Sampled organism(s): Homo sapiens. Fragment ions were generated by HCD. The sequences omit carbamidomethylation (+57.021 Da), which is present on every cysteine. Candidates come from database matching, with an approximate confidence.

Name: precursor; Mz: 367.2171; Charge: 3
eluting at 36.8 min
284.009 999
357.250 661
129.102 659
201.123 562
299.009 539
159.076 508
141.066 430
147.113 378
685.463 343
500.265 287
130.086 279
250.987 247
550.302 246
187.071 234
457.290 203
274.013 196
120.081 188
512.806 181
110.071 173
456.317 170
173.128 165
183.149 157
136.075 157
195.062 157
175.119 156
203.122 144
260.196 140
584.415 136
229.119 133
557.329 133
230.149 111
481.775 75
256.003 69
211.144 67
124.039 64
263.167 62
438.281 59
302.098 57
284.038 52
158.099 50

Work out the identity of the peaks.
y1 147.113, y2 260.196, y3 357.250, y4 456.317, y5 584.415, y6 685.463, y8^2 457.290, b2 187.071, b3 302.098, y1-18 129.102, y1-17 130.086, y9-18^2 512.806, a2 159.076

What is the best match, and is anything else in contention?
GEDLTKVPLK
Estimated probability: 0.99

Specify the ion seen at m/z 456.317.
That's y4 at m/z 456.317, in other words the last 4 residues (VPLK), charge 1+.

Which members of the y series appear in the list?
y1, y2, y3, y4, y5, y6 and y8.

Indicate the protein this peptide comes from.
Lariat debranching enzyme (DBR1, Q9UK59), residues 502 to 511.

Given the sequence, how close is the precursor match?
The m/z should be 367.2168 in theory, so the error is +0.9 ppm.